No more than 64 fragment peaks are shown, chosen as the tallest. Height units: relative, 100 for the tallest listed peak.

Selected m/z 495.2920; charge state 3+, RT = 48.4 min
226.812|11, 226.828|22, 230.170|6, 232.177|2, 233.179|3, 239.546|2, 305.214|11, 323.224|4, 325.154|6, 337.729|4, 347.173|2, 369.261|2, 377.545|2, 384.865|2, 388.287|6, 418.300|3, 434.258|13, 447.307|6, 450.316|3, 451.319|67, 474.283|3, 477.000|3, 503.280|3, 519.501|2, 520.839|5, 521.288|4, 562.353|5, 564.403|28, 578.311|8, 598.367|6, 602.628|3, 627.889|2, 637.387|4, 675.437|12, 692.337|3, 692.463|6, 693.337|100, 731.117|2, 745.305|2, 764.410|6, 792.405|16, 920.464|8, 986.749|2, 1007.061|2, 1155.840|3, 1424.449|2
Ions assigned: 451.319 is y1, 564.403 is y2, 692.463 is y3, 434.258 is b1, 521.288 is b2, 578.311 is b3, 693.337 is b4, 792.405 is b5, 920.464 is b6, 675.437 is y3-NH3, 503.280 is b2-H2O, 764.410 is a5, 305.214 is tag ion
Interpretation: [TMTpro]-ESGDVQIK[TMTpro]
Confidence: 0.99
Close rivals: none
Formula: C52[13C]14H112N12[15N]4O21 | Precursor mass error: +0.2 ppm | Intensity explained: 68% | Backbone bonds with an ion: 7 of 7 | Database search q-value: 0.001 | Protein: Peptidase C39-like domain-containing protein (Bd1053, Q6MP16) | Residues: 329-336 | Protein's organism: Bdellovibrio bacteriovorus | Residues whose order the peaks leave open: none

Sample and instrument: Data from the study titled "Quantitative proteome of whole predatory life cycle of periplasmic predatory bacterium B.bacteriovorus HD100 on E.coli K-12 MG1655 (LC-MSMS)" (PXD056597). This sample is of Bdellovibrio bacteriovorus HD100 origin. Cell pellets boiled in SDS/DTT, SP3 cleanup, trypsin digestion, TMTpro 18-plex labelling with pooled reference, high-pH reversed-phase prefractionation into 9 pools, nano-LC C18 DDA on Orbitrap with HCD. Experimental condition: strain: HD100 and K-12 MG1655; material: cell pellet; genotype: wild type; medium: Ca/HEPES buffer. Protease used: trypsin. The measurements were made on Orbitrap Fusion Lumos.